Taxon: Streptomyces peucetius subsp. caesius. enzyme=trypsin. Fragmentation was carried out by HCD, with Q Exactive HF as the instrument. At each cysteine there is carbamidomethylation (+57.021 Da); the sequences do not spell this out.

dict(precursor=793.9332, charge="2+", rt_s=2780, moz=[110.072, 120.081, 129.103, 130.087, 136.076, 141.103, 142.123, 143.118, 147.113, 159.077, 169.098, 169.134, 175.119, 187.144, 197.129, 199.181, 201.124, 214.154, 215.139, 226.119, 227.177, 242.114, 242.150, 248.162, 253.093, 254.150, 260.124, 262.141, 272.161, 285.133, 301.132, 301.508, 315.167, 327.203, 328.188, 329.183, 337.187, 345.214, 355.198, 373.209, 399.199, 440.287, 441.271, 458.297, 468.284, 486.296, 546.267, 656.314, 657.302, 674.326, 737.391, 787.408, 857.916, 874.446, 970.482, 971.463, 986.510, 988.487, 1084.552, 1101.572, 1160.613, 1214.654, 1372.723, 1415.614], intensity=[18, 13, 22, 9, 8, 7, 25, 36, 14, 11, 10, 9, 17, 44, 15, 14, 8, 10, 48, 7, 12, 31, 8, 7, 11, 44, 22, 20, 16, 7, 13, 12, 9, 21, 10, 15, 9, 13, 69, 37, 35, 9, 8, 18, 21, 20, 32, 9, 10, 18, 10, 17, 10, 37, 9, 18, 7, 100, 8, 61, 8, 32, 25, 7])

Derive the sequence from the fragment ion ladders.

A precursor at m/z 793.9332 with charge 2+ means a neutral mass of 1585.852 Da.

From the C-terminus, the y series, with water plus one proton (19.018) as its origin:
y1 147.113: +128.095 = K
y2 262.141: +115.028 = D
y3 399.199: +137.058 = H
y4 546.267: +147.068 = F
y5 674.326: +128.059 = Q
y6 787.408: +113.082 = L/I
y7 874.446: +87.038 = S
y8 988.487: +114.041 = N
y9 1101.572: +113.085 = L/I
y10 1214.654: +113.082 = L/I
y12 1372.723: +158.069 = a gap that could be A + S, or G + T
Gap from the last y ion to MH+: 214.14 = a gap that could be L/I + T

b series from the N-terminal end, starting value H+ (1.007):
b2 215.139: +214.132 = a gap that could be L/I + T
b3 272.161: +57.022 = G
b4 373.209: +101.048 = T
b5 486.296: +113.087 = L/I

The steps fix [gap 214.132]GTLLNSLQFHDK, where a mass stands for residues that they leave open. Leu and Ile weigh the same, so both are written L.

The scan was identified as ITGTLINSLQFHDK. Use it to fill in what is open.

214.132: IT, 214.132 by calculation
Whole peptide: calculated 1585.846 Da, measured 1585.852.

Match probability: 0.99
Peaks accounted for: 147.11 y1 | 262.14 y2 | 399.20 y3 | 546.27 y4 | 674.33 y5 | 787.41 y6 | 874.45 y7 | 988.49 y8 | 1101.57 y9 | 1214.65 y10 | 1372.72 y12 | 737.39 y13^2 | 215.14 b2 | 272.16 b3 | 373.21 b4 | 486.30 b5 | 129.10 y1-H2O | 130.09 y1-NH3 | 656.31 y5-H2O | 657.30 y5-NH3 | 970.48 y8-H2O | 971.46 y8-NH3 | 1084.55 y9-NH3 | 197.13 b2-H2O | 254.15 b3-H2O | 355.20 b4-H2O | 468.28 b5-H2O | 187.14 a2 | 345.21 a4 | 458.30 a5 | 159.08 int(TG) | 199.18 int(LI-CO) | 201.12 int(SL) | 214.15 int(LQ-CO) | 227.18 int(LI) | 242.11 int(TGT-H2O) | 242.15 int(LQ) | 253.09 int(HD) | 260.12 int(TGT) | 285.13 int(FH) | 315.17 int(INS) | 329.18 int(SLQ) | 110.07 immonium H | 120.08 immonium F